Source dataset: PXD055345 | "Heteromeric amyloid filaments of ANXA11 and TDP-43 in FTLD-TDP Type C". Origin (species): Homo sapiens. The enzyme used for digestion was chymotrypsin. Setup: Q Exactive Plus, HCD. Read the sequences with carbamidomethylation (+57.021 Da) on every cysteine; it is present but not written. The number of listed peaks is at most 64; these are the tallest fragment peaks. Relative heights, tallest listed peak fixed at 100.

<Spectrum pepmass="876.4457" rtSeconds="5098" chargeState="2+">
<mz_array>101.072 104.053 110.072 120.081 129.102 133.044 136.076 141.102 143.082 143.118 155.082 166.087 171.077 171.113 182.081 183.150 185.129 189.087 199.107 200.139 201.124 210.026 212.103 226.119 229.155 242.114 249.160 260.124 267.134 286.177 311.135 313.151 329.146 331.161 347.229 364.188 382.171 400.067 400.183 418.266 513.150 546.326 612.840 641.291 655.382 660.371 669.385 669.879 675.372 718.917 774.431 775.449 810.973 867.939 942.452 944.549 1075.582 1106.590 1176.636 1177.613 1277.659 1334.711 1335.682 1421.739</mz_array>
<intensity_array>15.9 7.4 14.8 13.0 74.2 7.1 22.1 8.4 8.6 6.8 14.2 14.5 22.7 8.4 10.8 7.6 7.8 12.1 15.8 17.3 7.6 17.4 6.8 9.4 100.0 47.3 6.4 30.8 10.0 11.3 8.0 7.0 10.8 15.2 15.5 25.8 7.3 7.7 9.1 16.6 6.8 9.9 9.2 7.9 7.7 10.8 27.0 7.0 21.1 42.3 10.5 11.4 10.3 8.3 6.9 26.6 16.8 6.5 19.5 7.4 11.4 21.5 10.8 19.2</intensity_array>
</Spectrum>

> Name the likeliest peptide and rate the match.
STAASGTTMGLVEQAKSL - very strong

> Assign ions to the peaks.
b3-H2O = 242.114; b3 = 260.124; y9 = 944.549; b2-H2O = 171.077; y13 = 1334.711; y6 = 675.372; y11 = 1176.636; y14 = 1421.739; y10 = 1075.582; y4 = 418.266; Q immonium = 101.072; y3 = 347.229; b4 = 331.161; b2 = 189.087; y12 = 1277.659; EQA internal = 329.146; y7 = 774.431; y5 = 546.326; b5-H2O = 400.183; precursor-NH3²⁺ = 867.939; EQA-H2O internal = 311.135; y2-H2O = 201.124; M immonium = 104.053; b4-H2O = 313.151